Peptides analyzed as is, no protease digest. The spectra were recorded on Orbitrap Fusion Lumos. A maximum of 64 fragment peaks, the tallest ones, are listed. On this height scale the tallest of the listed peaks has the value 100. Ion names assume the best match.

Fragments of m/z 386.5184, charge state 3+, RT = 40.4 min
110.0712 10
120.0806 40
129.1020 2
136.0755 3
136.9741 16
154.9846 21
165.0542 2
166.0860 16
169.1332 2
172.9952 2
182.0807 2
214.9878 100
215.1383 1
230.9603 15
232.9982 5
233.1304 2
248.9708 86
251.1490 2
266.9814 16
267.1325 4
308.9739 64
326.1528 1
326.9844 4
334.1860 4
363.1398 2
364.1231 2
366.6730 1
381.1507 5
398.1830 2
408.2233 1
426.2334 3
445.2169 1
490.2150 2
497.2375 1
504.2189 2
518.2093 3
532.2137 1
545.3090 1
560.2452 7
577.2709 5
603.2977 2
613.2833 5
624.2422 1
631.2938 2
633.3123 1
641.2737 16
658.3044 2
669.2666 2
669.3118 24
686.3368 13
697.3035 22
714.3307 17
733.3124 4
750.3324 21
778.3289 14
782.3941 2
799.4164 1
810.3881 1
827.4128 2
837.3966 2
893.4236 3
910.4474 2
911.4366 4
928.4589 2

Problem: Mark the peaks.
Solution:
166.0860  y1
267.1325  y2
398.1830  b3
641.2737  b5
778.3289  b6
497.2375  y8-NH3++
334.1860  b3-CH4SO
577.2709  b5-CH4SO
624.2422  b5-NH3
714.3307  b6-CH4SO
381.1507  b6-NH3++
827.4128  b7-CH4SO
928.4589  b8-CH4SO
233.1304  a2
750.3324  a6
110.0712  imm. H
120.0806  imm. F

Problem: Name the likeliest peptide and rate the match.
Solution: {"M(ox)LHQDHITF": 0.98}

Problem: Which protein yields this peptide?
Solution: Cytoplasmic dynein 1 heavy chain 1 (DYNC1H1, Q14204, Homo sapiens), residues 3875 to 3883.

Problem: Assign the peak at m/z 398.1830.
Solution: m/z 398.1830 is identified as b3, representing the first 3 residues (MLH), charge 1+.

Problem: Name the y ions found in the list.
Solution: y1 and y2.